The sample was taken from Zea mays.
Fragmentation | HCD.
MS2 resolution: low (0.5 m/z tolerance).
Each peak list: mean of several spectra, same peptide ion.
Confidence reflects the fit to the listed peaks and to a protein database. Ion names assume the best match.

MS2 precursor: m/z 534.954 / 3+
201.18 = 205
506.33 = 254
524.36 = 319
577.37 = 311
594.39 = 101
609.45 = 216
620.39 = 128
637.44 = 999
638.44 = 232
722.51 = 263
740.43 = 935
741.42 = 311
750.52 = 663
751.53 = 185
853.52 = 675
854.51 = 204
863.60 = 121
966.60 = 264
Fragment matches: 577.37 (y5) | 740.43 (y6) | 853.52 (y7) | 966.60 (y8) | 524.36 (b4) | 637.44 (b5) | 750.52 (b6) | 863.60 (b7) | 506.33 (b4-H2O) | 609.45 (a5) | 722.51 (a6 or y6-H2O) | 638.44 (b5 iso1) | 741.42 (y6 iso1) | 751.53 (b6 iso1) | 854.51 (y7 iso1)
Best match: ERHTLIIYDDLSK
Probability correct: 0.90
Matched intensity: 93%; Taxon: Zea mays; Order not shown by the fragments: E1-T4, D9-K13